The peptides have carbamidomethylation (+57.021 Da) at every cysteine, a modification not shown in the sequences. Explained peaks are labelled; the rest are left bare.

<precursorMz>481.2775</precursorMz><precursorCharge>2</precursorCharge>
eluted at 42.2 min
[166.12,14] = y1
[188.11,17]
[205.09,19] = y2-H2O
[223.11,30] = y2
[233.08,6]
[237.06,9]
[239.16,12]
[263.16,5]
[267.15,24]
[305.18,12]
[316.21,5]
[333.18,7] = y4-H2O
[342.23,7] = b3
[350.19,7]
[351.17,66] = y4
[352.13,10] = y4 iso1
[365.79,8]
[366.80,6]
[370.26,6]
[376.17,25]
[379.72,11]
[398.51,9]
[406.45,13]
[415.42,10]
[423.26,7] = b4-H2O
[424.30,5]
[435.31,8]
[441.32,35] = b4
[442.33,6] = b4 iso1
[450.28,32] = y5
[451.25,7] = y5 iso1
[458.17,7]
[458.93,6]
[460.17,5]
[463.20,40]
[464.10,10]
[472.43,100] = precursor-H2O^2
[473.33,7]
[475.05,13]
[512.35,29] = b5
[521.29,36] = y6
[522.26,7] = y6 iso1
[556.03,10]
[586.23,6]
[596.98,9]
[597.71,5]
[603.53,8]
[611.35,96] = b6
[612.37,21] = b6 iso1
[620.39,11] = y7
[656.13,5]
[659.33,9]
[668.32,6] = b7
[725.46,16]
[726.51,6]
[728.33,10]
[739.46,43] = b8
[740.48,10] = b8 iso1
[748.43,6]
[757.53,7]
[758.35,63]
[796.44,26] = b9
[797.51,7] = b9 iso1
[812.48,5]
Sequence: KNVVAVGAGF (very strong, 99%)
Theoretical neutral mass: 960.5393 Da
Matched intensity: 58%
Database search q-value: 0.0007
Protein match: Glycerol-3-phosphate dehydrogenase [NAD(+)], cytoplasmic (GPD1, P21695)
Residues: 204-213
Organism: Homo sapiens
Residues the ladder does not order: K1-V3

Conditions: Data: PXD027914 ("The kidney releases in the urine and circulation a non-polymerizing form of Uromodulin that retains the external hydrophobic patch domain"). Biological source: Homo sapiens. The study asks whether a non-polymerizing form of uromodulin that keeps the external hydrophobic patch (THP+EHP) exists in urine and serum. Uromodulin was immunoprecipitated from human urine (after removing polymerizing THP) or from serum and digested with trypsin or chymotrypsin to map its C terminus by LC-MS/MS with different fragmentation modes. Sample details: method: Orbitrap Fusion Lumos, chymotrypsin digest, CID. The peptides result from digestion with chymotrypsin. Fragmented by CID. The fragment scans are low resolution (about ±0.5 m/z).